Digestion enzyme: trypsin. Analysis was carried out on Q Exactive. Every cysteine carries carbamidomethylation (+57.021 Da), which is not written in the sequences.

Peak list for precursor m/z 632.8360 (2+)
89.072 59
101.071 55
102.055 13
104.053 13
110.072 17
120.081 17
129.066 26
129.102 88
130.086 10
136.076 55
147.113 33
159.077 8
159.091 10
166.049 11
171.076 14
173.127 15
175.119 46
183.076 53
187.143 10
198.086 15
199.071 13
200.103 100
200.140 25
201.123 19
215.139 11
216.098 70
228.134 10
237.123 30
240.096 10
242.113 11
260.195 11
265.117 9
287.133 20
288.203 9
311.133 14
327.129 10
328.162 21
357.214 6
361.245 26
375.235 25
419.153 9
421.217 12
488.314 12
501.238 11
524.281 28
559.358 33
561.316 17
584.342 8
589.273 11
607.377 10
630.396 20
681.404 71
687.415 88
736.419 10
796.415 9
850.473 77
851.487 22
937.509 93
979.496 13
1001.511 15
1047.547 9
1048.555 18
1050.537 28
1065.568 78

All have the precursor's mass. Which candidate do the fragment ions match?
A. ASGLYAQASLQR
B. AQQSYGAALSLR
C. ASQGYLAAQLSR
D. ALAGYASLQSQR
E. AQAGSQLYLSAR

It is B, AQQSYGAALSLR.

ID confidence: very strong
Assignments: 101.07 -> immonium Q; 129.07 -> int(GA); 136.08 -> immonium Y; 173.13 -> int(LS-CO); 175.12 -> y1; 183.08 -> b2-NH3; 200.10 -> b2; 201.12 -> int(LS); 288.20 -> y2; 311.13 -> b3-NH3; 328.16 -> b3; 375.24 -> y3; 488.31 -> y4; 524.28 -> y10-H2O++; 559.36 -> y5; 630.40 -> y6; 687.42 -> y7; 850.47 -> y8; 937.51 -> y9; 1065.57 -> y10
Likely interfering peptide: TNAENEFVTIK/2 at m/z 633.32, with 147.11 -> y1; 216.10 -> b2; 260.20 -> y2; 287.13 -> b3; 361.25 -> y3; 607.38 -> y5; 736.42 -> y6